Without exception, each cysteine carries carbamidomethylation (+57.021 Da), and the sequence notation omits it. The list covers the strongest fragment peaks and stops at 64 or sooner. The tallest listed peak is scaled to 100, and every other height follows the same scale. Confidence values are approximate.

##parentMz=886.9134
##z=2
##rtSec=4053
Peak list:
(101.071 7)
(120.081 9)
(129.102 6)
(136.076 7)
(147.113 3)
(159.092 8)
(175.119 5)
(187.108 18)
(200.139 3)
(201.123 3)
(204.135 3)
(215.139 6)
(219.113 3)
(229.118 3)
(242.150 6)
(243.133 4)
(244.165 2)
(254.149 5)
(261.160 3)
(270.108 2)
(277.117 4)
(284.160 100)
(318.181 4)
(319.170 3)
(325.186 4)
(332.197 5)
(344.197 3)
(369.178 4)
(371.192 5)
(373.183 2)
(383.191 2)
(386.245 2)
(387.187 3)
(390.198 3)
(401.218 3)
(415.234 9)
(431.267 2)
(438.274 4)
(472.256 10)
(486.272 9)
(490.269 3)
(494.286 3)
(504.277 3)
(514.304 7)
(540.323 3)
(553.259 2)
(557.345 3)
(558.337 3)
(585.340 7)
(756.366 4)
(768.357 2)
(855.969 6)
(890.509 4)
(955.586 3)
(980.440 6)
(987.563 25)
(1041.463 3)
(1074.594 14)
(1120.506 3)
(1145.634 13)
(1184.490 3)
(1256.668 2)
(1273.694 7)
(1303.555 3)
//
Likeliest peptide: IEQVDFSWNTYADGK - high, 99%
Modifications: none | Formula: C80H113N19O27 | Precursor mass error: +3.9 ppm | Explained intensity: 21% | Source protein: Phospholipid-transporting ATPase IC (ATP8B1, O43520) | Residues: 490-504 | Observed mass: 1771.812 Da | Order taken from the database: I1-E2, D5-F6, S7-W8, N9-T10, A12-D13
Ion assignments: 101.071 -> imm Q, 120.081 -> imm F, 129.102 -> y1-H2O, 136.076 -> imm Y, 147.113 -> y1, 159.092 -> imm W, 187.108 -> y2-NH3, 204.135 -> y2, 215.139 -> a2, 243.133 -> b2, 371.192 -> b3, 390.198 -> y4, 553.259 -> y5, 768.357 -> y7, 1041.463 -> y9, 1303.555 -> y11

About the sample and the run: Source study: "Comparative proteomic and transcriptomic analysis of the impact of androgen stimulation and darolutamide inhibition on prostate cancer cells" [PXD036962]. The origin of the sample is Homo sapiens. Sample conditions: strain: VCaP; material: prostate cancer cell line. The proteins underwent trypsin digestion. Spectra from Q Exactive Plus, fragmentation method HCD.